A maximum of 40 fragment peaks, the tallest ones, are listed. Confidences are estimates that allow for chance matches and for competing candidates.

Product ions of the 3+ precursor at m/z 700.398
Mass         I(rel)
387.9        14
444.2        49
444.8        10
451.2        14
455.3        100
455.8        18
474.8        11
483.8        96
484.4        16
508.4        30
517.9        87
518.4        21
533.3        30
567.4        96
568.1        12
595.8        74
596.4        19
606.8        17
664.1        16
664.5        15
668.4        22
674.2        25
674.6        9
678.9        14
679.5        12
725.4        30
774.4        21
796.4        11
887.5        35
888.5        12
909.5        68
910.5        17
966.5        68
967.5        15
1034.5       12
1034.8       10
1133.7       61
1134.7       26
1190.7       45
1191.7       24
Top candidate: [TMTpro]-AGEIVIFVGPSGC[Carbamidomethyl]GK[TMTpro]
Certainty: near certain, 99%
Mods: a TMTpro tag on the N-terminus, carbamidomethylation on C13 and a TMTpro tag on K15; Molecular formula: C82[13C]14H157N19[15N]4O26S; Bonds covered: 9 of 14; Protein: ABC-type quaternary amine transporter (KY5_3073, A0A291Q8P9)
Peak annotations:
- 387.9: b5++
- 451.2: y1+
- 455.3: y6++
- 474.8: y7-H2O++
- 483.8: y7++
- 508.4: y2+
- 517.9: b7++
- 533.3: y8++
- 567.4: b8++
- 595.8: b9++
- 606.8: y9++
- 668.4: y3+
- 678.9: b11-H2O++
- 725.4: y4+
- 774.4: b5+
- 796.4: b13++
- 887.5: b6+
- 888.5: b6+ isotope
- 909.5: y6+
- 910.5: y6+ isotope
- 966.5: y7+
- 967.5: y7+ isotope
- 1034.5: b7+
- 1133.7: b8+
- 1134.7: b8+ isotope
- 1190.7: b9+
- 1191.7: b9+ isotope

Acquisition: Origin (species): Streptomyces formicae. Conditions of this sample: material: whole-cell biomass; medium: SFM agar; time: 5 days growth. Protease for the digest: trypsin. The instrument was Orbitrap Eclipse, and the fragmentation method was CID. The fragment scans are low resolution (about ±0.5 m/z).